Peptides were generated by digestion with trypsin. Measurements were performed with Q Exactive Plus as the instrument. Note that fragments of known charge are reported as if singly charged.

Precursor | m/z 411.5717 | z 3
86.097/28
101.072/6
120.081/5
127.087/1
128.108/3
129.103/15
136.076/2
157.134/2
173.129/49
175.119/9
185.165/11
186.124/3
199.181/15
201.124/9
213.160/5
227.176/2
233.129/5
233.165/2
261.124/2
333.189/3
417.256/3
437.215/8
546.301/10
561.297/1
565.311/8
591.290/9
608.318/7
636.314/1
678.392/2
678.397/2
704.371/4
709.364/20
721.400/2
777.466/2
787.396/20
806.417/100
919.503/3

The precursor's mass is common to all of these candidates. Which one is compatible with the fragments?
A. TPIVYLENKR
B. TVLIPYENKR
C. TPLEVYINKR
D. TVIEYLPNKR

TVLIPYENKR, choice B.

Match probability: 0.99
Peak labels: [(86.097, "L/I immonium"), (136.076, "Y immonium"), (173.129, "a2"), (175.119, "y1"), (185.165, "int(VL-CO)"), (199.181, "int(LI-CO)"), (201.124, "b2"), (213.160, "int(VL)"), (227.176, "int(LI)"), (233.129, "int(PY-CO)"), (261.124, "int(PY)"), (417.256, "y3"), (546.301, "y4"), (709.364, "y5"), (806.417, "y6"), (919.503, "y7")]